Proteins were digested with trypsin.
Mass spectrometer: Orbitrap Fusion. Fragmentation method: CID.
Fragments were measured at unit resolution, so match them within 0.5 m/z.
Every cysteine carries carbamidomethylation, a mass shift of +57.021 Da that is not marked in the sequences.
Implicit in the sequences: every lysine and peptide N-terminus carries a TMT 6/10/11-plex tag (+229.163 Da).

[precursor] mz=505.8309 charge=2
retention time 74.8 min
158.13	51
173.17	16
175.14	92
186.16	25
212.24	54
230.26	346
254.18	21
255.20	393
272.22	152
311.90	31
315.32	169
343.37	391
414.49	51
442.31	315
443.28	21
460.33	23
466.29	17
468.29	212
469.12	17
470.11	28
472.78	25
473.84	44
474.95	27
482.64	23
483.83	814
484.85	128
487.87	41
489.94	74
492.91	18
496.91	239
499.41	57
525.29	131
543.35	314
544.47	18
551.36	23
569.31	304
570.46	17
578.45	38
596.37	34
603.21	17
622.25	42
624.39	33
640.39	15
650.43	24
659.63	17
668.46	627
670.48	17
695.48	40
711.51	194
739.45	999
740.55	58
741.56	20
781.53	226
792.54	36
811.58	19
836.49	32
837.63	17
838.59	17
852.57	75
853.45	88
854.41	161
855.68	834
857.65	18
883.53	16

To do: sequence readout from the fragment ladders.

Precursor m/z 505.8309, charge 2+, neutral mass 1009.647 Da.

y ladder (C-terminus first), start = water + proton (19.018):
y1 175.14: +156.12 = R
y2 272.22: +97.08 = P
y4 468.29: +196.07 = a gap that could be P + V
y5 569.31: +101.02 = T
y6 668.46: +99.15 = V
Spacing between the final y ion and MH+: 342.19 = L/I with the terminal +229.16

b ladder from the N-terminus, baseline proton = 1.007:
b1 343.37: +342.36 = L/I with the terminal +229.16
b2 442.31: +98.94 = V
b3 543.35: +101.04 = T
b4 640.39: +97.04 = P
b5 739.45: +99.06 = V
b6 836.49: +97.04 = P
Between the last b ion and the whole peptide (MH+ - H2O): 156.15 = R

The peptide matched here is LVTPVPR; its mass is calculated as 1009.649 Da. The masses do not tell L from I, so that choice is not read from the ladders.

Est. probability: 0.99
Peaks accounted for: 175.14: y1, 272.22: y2, 468.29: y4, 569.31: y5, 668.46: y6, 343.37: b1, 442.31: b2, 543.35: b3, 640.39: b4, 739.45: b5, 836.49: b6, 158.13: y1-17, 254.18: y2-18, 551.36: y5-18, 650.43: y6-18, 525.29: b3-18, 315.32: a1, 711.51: a5, 496.91: p-18^2, 443.28: b2 M+1, 469.12: y4 M+1, 544.47: b3 M+1, 570.46: y5 M+1, 740.55: b5 M+1, 837.63: b6 M+1